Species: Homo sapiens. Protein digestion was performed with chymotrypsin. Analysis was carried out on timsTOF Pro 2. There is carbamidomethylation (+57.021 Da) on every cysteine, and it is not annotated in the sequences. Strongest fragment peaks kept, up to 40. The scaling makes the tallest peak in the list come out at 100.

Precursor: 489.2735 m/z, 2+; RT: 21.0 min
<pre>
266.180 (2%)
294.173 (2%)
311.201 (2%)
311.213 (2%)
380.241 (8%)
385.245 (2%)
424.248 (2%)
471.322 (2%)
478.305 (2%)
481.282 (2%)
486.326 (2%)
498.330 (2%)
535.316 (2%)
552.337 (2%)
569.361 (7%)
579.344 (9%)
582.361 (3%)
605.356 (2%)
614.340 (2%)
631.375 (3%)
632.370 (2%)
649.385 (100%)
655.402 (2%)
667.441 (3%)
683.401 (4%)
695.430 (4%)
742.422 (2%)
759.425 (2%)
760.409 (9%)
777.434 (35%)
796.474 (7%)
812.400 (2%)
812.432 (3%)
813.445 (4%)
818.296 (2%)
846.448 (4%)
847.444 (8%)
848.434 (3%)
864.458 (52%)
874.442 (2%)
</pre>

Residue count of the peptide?
Its length is 8 residues.

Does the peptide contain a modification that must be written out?
None to report.

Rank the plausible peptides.
LSQPRLTY
P(correct): 99%
Could also be: none in contention

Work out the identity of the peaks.
- y5, 649.385
- y7, 864.458
- y6, 777.434
- y6-NH3, 760.409
- y7-NH3, 847.444
- b7, 796.474
- y7-H2O, 846.448
- b6, 695.430
- a6, 667.441
- y5-H2O, 631.375
- y7-NH3 iso1, 848.434
- y5-H2O iso1, 632.370
- y6-H2O, 759.425

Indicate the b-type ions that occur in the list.
b6 and b7.

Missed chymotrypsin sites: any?
The peptide has 2, after L1 and L6.